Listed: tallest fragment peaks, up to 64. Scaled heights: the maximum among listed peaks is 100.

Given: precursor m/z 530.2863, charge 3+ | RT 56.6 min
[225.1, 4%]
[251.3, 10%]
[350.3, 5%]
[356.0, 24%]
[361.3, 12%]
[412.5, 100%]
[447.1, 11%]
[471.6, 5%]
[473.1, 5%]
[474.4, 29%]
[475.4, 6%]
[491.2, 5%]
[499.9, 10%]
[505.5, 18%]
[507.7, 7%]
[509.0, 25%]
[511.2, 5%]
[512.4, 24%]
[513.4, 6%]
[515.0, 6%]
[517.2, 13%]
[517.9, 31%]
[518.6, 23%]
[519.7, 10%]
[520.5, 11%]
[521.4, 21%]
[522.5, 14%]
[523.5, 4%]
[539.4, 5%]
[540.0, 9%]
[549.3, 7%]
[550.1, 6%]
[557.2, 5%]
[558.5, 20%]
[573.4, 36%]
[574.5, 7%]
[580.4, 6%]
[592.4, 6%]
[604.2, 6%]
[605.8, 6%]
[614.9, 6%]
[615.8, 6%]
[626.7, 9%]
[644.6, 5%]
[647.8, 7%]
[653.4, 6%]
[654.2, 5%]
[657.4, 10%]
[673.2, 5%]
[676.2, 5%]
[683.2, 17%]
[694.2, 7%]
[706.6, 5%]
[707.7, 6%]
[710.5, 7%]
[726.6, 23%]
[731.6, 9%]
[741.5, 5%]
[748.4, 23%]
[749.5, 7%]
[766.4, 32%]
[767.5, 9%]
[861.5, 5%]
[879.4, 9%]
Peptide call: HSLLEADIHVLGER (secure)
PTMs: none
Formula: C69H113N21O22
Precursor mass error: +0.1 ppm
Bonds covered: 9 of 13
Measured neutral mass: 1587.837 Da
Residues whose order the peaks leave open: L4-E5, A6-D7, G12-R14
Interpreted peaks:
m/z 412.5: y7(2+)
m/z 573.4: y5
m/z 766.4: b7
m/z 474.4: y4
m/z 509.0: b9(2+)
m/z 356.0: y6(2+)
m/z 748.4: b7-H2O
m/z 726.6: y13(2+)
m/z 558.5: b10(2+)
m/z 505.5: y9(2+)
m/z 683.2: y12(2+)
m/z 361.3: y3
m/z 499.9: b9-H2O(2+)
m/z 879.4: b8
m/z 767.5: b7 13C
m/z 626.7: y11(2+)
m/z 749.5: b7-H2O 13C
m/z 710.5: y6
m/z 574.5: y5 13C
m/z 475.4: y4 13C
m/z 614.9: b11(2+)
m/z 580.4: b5
m/z 225.1: b2

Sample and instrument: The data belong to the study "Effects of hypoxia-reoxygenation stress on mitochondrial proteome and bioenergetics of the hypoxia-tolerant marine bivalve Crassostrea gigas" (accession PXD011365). Material from Magallana gigas was analysed. The peptides come from proteins digested with trypsin. Fragmentation by CID. Expect fragment mass errors of up to 0.5 m/z.